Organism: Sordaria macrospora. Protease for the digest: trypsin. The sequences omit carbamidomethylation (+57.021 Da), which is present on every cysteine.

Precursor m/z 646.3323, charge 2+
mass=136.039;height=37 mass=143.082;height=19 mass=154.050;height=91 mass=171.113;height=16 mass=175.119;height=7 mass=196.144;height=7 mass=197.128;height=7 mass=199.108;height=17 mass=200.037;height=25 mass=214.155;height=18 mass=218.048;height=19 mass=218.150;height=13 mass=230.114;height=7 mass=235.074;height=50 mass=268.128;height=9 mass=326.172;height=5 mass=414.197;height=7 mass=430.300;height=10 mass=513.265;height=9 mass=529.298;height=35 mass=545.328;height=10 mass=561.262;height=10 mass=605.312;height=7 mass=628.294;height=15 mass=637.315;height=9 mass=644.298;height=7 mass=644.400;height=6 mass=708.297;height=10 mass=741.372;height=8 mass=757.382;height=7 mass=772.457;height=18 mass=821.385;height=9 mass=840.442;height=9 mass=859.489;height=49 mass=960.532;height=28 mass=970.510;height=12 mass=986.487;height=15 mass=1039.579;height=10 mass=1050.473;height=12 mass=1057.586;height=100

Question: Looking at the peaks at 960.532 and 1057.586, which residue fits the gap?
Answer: Gap: 97.054 | Match: proline (P) | Residue mass: 97.053

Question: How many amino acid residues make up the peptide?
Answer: It contains 13 residues.

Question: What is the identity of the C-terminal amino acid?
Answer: Residue: lysine (K).

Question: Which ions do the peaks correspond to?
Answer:
m/z 218.15: y2 +AK
m/z 430.30: y4 +LV
m/z 545.33: y5 +D
m/z 644.40: y6 +V
m/z 772.46: y8 +GA
m/z 859.49: y9 +S
m/z 960.53: y10 +T
m/z 1057.59: y11 +P
m/z 529.30: y11²⁺
m/z 235.07: b2 +SM(ox)
m/z 1039.58: y11-H2O
m/z 268.13: b3-CH4SO
m/z 171.11: int(AV)
m/z 199.11: int(PT)
m/z 414.20: int(PTSGA)
m/z 513.27: int(PTSGAV)

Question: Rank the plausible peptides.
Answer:
#1 SM(ox)PTSGAVDLVAK (secure, 99%)

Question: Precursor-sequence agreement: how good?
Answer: The computed m/z is 646.3318; the error is therefore +0.8 ppm.